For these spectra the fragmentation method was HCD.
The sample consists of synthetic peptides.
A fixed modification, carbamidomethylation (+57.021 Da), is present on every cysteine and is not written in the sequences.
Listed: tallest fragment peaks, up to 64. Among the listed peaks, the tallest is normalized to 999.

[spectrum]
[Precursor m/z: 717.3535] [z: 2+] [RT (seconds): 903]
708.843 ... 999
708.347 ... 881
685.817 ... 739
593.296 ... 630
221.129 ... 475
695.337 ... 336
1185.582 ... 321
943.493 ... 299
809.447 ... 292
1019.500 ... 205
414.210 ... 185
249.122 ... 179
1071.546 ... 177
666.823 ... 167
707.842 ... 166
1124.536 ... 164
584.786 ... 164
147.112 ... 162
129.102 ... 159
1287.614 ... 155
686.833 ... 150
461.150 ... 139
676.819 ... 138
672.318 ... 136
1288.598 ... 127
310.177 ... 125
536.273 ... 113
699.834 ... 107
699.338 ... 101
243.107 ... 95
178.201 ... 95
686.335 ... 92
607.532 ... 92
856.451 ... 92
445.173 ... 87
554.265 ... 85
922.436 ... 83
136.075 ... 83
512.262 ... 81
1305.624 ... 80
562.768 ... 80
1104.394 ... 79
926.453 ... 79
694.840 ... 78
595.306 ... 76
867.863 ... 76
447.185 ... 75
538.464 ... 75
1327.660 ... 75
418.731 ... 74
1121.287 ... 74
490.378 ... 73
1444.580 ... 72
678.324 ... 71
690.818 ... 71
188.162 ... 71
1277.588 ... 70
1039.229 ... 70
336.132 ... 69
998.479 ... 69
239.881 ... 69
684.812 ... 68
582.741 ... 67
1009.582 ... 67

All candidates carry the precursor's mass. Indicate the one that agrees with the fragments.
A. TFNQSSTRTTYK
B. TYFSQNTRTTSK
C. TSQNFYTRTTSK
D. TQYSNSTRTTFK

Answer: A (TFNQSSTRTTYK). Matched b and y ions: 15 for A, 4 for B, 5 for C and 3 for D.

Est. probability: 0.99
Fragment assignments:
147.112  y1
310.177  y2
512.262  y4
856.451  y7
943.493  y8
1071.546  y9
536.273  y9++
1185.582  y10
593.296  y10++
666.823  y11++
249.122  b2
922.436  b8
1124.536  b10
562.768  b10++
1287.614  b11
129.102  y1-H2O
926.453  y8-NH3
584.786  y10-NH3++
554.265  b10-NH3++
221.129  a2
708.347  parent-H2O++
708.843  parent-NH3++
243.107  int. NQ
136.075  Imm-Y